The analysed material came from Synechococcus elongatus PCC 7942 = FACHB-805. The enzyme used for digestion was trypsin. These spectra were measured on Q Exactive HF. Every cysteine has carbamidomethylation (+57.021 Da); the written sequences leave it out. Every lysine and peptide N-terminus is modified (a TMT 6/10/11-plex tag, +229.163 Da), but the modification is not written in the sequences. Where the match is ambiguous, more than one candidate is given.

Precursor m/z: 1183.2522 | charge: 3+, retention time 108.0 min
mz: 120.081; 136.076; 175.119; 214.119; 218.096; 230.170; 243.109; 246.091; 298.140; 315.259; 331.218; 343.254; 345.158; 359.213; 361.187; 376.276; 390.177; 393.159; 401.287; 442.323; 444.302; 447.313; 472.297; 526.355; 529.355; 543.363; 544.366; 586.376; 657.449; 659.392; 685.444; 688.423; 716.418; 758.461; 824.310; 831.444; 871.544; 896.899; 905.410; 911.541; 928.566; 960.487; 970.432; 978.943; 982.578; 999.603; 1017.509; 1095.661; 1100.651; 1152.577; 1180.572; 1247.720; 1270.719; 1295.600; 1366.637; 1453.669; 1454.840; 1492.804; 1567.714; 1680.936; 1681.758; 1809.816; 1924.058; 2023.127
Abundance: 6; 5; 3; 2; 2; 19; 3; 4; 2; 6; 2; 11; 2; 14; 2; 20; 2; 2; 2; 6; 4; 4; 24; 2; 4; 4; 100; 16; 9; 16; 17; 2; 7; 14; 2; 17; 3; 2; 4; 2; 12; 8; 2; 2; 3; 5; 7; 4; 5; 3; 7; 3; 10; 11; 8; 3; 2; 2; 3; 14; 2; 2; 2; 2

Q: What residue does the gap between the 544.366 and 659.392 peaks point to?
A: With a residue mass of 115.027, aspartate (D) matches the gap of 115.026.

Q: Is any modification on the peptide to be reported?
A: Nope.

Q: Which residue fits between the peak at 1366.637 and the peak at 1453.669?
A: They sit 87.032 apart, and that matches serine (S) (residue mass 87.032).

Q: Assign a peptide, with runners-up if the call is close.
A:
1) ELPFDEGYDASNNQFVNMFTAGIVDPAK | 0.99

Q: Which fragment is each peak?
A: F immonium (120.08), Y immonium (136.08), internal VN (214.12), internal NM-CO (218.10), intact tag (230.17), internal NQ (243.11), internal NM (246.09), a1 (331.22), internal VNM (345.16), b1 (359.21), internal FVN (361.19), y1 (376.28), internal NQF (390.18), internal NMF (393.16), a2 (444.30), y2 (447.31), b2 (472.30), y3-H2O (526.36), y3 (544.37), y4 (659.39), a4 (688.42), b4 (716.42), y5 (758.46), b5 (831.44), y6 (871.54), y7-NH3 (911.54), y7 (928.57), b6 (960.49), y8-NH3 (982.58), y8 (999.60), b7 (1017.51), y9 (1100.65), a8 (1152.58), b8 (1180.57), y10 (1247.72), b9 (1295.60), b10 (1366.64), b11 (1453.67), y12 (1492.80), b12 (1567.71), b13 (1681.76), b14 (1809.82)
Likely co-fragmented peptide: IVSGVPEAIPVVGSAMVELLR, charge 2, m/z 1183.19; its peaks: y1 (175.12), y3 (401.29), b2 (442.32), b3 (529.36), b4 (586.38), b5 (685.44), b9 (1095.66), y12 (1270.72), y14 (1454.84), y16 (1680.94), y19 (1924.06), y20 (2023.13)